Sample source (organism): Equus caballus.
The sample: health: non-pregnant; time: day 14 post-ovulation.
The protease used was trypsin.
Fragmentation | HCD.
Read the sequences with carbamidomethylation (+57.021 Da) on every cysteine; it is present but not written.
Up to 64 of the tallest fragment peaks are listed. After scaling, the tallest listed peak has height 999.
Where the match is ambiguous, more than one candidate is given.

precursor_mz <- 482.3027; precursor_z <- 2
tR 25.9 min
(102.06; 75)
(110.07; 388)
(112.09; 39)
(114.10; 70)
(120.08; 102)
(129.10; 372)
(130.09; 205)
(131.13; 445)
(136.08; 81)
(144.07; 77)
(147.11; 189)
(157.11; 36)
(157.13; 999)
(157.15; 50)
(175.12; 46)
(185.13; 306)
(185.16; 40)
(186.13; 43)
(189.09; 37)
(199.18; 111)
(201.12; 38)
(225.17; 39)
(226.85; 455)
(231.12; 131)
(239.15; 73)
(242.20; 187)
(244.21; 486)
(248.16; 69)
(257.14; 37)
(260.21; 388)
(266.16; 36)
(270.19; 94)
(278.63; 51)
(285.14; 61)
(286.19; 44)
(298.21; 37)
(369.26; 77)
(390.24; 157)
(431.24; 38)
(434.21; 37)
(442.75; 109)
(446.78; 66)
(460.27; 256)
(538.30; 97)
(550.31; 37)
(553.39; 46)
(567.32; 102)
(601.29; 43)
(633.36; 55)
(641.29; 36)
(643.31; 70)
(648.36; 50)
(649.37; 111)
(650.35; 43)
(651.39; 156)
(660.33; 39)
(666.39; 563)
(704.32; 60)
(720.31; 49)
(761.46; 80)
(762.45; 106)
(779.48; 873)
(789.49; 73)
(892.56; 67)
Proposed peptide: ALIVRYTK (prob. 75%) / ALLVRYTK (prob. 20%)
The I/L forms fit the peaks equally well.
Precursor neutral mass: 962.591 Da
Assignments for the leading candidate:
(102.06; 75) "?"
(110.07; 388) "?"
(112.09; 39) "imm. R-17"
(114.10; 70) "?"
(120.08; 102) "?"
(129.10; 372) "y1-18"
(130.09; 205) "y1-17"
(131.13; 445) "?"
(136.08; 81) "imm. Y"
(144.07; 77) "?"
(147.11; 189) "y1"
(157.11; 36) "?"
(157.13; 999) "a2"
(157.15; 50) "?"
(175.12; 46) "?"
(185.13; 306) "b2"
(185.16; 40) "?"
(186.13; 43) "b2 13C"
(189.09; 37) "?"
(199.18; 111) "?"
(201.12; 38) "?"
(225.17; 39) "?"
(226.85; 455) "?"
(231.12; 131) "?"
(239.15; 73) "?"
(242.20; 187) "?"
(244.21; 486) "?"
(248.16; 69) "y2"
(257.14; 37) "?"
(260.21; 388) "?"
(266.16; 36) "?"
(270.19; 94) "?"
(278.63; 51) "?"
(285.14; 61) "?"
(286.19; 44) "?"
(298.21; 37) "b3"
(369.26; 77) "internal IVR"
(390.24; 157) "y6(2+)"
(431.24; 38) "?"
(434.21; 37) "?"
(442.75; 109) "?"
(446.78; 66) "y7(2+)"
(460.27; 256) "?"
(538.30; 97) "?"
(550.31; 37) "?"
(553.39; 46) "b5"
(567.32; 102) "y4"
(601.29; 43) "?"
(633.36; 55) "?"
(641.29; 36) "?"
(643.31; 70) "?"
(648.36; 50) "?"
(649.37; 111) "y5-17"
(650.35; 43) "?"
(651.39; 156) "?"
(660.33; 39) "?"
(666.39; 563) "y5"
(704.32; 60) "?"
(720.31; 49) "?"
(761.46; 80) "y6-18"
(762.45; 106) "y6-17"
(779.48; 873) "y6"
(789.49; 73) "?"
(892.56; 67) "y7"